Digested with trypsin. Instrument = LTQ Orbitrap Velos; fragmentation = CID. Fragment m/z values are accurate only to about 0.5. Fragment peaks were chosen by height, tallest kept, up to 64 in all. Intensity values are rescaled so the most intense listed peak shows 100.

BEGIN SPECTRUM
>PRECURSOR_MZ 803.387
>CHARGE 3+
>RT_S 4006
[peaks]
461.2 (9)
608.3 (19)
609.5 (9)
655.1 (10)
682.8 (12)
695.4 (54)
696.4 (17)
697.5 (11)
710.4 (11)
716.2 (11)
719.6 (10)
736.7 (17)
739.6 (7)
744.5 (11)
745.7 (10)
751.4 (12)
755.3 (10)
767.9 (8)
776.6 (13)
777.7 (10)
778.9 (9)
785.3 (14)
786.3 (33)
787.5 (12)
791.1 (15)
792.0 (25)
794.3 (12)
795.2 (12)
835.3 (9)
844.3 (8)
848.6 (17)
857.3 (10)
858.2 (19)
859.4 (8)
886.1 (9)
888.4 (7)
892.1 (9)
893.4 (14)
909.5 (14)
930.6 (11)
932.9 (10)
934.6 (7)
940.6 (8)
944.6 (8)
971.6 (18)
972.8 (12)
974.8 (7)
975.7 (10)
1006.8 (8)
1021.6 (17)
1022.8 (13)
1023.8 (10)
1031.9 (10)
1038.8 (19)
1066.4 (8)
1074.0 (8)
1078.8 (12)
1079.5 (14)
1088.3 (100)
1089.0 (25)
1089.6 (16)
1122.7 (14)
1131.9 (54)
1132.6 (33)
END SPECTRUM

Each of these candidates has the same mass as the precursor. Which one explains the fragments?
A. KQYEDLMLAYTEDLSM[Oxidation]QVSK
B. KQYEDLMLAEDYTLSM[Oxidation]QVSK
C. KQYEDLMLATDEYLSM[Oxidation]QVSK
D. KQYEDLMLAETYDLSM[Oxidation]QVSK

Option C, KQYEDLMLATDEYLSM[Oxidation]QVSK.

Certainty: 90%
Fragment matches:
461.2 y(4)
608.3 y(5) or y(10)²⁺
655.1 b(11)²⁺
695.4 y(6)
696.4 y(6) iso1
719.6 b(12)²⁺
930.6 y(16)²⁺
971.6 y(8)
974.8 b(16)²⁺
1021.6 b(8)
1038.8 b(17)²⁺
1088.3 b(18)²⁺
1131.9 b(19)²⁺